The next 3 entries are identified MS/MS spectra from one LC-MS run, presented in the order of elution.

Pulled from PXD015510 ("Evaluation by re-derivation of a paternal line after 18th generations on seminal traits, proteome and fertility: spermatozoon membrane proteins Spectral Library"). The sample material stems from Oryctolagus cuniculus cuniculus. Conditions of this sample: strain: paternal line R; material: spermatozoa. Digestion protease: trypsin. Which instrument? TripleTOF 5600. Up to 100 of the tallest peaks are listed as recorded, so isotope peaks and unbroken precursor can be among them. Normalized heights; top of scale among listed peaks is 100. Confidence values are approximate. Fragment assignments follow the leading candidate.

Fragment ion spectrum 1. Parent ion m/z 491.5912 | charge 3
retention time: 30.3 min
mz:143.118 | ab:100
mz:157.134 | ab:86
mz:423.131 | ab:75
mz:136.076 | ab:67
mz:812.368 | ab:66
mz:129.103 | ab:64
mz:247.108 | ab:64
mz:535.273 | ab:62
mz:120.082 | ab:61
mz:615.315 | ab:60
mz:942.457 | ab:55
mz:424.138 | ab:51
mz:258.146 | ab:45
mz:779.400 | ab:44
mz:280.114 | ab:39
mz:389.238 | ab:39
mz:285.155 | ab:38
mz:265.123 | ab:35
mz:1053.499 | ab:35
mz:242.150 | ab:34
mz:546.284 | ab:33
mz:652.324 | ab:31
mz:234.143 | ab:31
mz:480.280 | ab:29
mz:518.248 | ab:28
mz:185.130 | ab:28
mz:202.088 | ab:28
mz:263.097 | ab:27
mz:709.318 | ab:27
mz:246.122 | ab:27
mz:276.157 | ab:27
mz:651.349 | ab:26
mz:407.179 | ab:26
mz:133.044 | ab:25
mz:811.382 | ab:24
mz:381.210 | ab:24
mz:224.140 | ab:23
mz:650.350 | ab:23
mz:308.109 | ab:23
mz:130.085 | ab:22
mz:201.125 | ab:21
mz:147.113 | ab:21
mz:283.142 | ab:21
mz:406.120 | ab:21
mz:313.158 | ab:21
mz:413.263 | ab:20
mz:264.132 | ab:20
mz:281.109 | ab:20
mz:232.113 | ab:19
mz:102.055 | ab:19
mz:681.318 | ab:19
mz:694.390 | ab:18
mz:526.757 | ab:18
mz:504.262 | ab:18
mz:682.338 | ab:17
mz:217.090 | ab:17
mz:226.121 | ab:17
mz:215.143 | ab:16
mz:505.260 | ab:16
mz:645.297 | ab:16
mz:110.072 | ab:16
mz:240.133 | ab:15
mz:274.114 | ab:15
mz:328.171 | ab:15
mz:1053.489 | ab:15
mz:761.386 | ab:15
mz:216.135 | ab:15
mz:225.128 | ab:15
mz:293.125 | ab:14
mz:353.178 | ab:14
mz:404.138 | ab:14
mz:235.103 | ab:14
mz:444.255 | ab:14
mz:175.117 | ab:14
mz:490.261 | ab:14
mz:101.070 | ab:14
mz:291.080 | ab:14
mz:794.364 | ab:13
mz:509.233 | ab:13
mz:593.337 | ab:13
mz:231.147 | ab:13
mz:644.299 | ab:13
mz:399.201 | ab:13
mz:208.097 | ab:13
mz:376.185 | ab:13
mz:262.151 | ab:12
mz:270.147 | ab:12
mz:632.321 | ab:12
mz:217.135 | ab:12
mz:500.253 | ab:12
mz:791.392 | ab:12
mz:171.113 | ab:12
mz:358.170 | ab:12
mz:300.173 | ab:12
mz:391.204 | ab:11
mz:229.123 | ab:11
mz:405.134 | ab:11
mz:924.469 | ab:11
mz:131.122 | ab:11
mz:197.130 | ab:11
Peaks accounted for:
y(1): 147.11
y(5): 593.34
y(6): 694.39
b(4): 535.27
b(5): 632.32
b(6): 779.40
y(1)-H2O: 129.10
y(1)-NH3: 130.09
b(4)-NH3: 518.25
b(6)-H2O: 761.39
immonium F: 120.08
immonium C(cam): 133.04
Matches:
  KC(+57.02)VFPFTFGNKK, probable
Precursor neutral mass: 1471.752 Da

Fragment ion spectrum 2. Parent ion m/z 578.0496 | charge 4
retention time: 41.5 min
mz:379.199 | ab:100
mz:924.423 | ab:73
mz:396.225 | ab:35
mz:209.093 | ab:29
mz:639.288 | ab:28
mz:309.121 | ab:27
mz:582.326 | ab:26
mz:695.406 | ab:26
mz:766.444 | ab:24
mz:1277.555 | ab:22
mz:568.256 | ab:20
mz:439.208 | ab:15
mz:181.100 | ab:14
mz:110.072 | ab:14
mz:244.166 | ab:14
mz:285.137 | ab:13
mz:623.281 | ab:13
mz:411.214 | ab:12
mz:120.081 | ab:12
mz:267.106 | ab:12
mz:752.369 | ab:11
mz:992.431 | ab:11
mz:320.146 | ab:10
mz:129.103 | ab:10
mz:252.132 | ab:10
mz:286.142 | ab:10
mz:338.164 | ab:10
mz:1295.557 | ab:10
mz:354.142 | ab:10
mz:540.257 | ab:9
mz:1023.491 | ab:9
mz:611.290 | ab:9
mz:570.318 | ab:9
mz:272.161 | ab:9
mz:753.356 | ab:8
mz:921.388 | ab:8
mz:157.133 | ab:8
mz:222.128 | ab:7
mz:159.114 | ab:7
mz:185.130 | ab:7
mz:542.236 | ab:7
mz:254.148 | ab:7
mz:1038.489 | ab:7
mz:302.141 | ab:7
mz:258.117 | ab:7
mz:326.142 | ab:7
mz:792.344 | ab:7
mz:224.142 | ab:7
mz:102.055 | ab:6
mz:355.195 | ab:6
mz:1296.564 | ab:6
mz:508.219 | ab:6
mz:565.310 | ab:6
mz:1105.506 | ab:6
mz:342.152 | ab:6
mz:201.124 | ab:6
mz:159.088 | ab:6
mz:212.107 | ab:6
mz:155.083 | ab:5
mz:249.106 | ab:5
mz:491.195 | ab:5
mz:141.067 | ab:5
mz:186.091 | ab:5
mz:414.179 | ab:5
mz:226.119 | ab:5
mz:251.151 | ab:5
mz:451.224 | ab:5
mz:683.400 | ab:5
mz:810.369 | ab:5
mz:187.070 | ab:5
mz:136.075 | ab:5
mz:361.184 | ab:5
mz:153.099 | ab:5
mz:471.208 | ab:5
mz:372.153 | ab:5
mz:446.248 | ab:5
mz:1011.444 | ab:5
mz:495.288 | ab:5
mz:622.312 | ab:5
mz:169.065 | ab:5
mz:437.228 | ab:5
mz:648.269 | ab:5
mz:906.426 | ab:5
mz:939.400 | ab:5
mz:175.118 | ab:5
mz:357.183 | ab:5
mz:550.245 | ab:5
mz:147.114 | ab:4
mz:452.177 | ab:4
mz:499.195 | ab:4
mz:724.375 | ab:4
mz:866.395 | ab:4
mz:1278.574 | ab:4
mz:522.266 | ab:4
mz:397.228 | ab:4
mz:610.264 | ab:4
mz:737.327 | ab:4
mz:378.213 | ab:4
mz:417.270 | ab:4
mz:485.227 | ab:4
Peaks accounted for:
y(1): 147.11
y(2): 244.17
b(2): 187.07
b(4): 372.15
b(8): 810.37
b(9): 939.40
b(13): 1295.56
y(1)-H2O: 129.10
b(2)-H2O: 169.07
b(4)-H2O: 354.14
b(5)-NH3: 452.18
b(6)-H2O: 508.22
b(8)-H2O: 792.34
b(9)-H2O: 921.39
b(10)-H2O: 992.43
b(11)-H2O: 1105.51
b(13)-H2O: 1277.56
b(13)-H2O++: 639.29
a(1): 102.06
immonium H: 110.07
immonium F: 120.08
b(13) M+1: 1296.56
Matches:
  EGANPGFHEAIGDVLALSVSTPK, probable
Precursor neutral mass: 2308.169 Da

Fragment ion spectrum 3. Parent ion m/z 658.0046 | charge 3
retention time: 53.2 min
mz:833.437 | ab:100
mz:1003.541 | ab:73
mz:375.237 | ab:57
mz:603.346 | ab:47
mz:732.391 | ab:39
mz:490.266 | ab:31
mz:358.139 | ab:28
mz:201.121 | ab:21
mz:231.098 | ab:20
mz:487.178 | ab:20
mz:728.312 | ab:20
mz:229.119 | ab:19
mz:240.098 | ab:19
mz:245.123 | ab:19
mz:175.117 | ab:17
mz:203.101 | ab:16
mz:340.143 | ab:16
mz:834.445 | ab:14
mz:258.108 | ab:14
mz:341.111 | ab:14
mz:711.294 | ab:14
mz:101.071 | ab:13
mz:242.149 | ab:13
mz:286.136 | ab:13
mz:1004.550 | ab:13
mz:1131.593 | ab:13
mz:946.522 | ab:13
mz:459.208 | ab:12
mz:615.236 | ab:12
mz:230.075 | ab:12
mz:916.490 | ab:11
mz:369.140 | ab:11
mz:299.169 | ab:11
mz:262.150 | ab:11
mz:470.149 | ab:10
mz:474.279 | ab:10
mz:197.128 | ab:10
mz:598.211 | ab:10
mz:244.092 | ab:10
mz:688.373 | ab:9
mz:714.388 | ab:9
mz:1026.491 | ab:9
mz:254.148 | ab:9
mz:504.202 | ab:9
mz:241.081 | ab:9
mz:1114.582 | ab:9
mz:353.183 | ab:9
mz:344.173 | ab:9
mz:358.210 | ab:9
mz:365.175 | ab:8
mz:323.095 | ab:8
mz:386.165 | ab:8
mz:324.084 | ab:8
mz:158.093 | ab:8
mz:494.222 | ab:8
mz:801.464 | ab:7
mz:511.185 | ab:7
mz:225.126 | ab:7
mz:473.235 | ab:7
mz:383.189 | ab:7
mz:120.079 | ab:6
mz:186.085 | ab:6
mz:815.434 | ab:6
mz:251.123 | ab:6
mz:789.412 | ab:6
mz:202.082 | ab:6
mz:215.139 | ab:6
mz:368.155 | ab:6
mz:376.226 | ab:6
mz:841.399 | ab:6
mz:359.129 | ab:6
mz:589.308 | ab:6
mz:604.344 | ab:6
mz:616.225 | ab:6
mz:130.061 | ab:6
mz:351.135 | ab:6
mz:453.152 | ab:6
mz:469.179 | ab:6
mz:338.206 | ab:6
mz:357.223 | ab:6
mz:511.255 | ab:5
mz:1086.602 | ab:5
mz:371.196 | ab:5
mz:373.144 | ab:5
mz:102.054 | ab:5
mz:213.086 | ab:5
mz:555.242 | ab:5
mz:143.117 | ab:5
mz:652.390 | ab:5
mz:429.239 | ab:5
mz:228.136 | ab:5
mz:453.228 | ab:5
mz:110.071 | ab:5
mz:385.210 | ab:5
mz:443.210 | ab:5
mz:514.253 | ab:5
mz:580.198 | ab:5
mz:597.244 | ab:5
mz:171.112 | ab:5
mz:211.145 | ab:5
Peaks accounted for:
y(1): 175.12
y(2): 262.15
y(3): 375.24
y(4): 490.27
y(5): 603.35
y(6): 732.39
y(7): 833.44
y(8): 946.52
y(9): 1003.54
y(10): 1131.59
b(2): 230.08
b(3): 358.14
b(4): 487.18
b(5): 615.24
b(6): 728.31
b(7): 841.40
b(9): 1026.49
y(1)-NH3: 158.09
y(2)-NH3: 245.12
y(3)-H2O: 357.22
y(3)-NH3: 358.21
y(4)-NH3: 473.24
y(6)-H2O: 714.39
y(7)-H2O: 815.43
y(10)-NH3: 1114.58
b(3)-NH3: 341.11
b(4)-NH3: 470.15
b(5)-NH3: 598.21
b(6)-NH3: 711.29
a(2): 202.08
int(GI-CO): 143.12
int(GI): 171.11
int(IT-H2O): 197.13
int(IS): 201.12
int(TE-CO): 203.10
int(TE-H2O): 213.09
int(IT): 215.14
int(LD): 229.12
int(TE): 231.10
int(QE-H2O): 240.10
int(QL): 242.15
int(DQ): 244.09
int(QE): 258.11
int(LQG): 299.17
int(QEQ-H2O): 368.16
int(QEQ): 386.17
int(TELD): 459.21
immonium Q: 101.07
immonium E: 102.05
y(7) M+1: 834.45
y(9) M+1: 1004.55
Matches:
  NDQEQLLQGITELDISR, secure
Precursor neutral mass: 1970.992 Da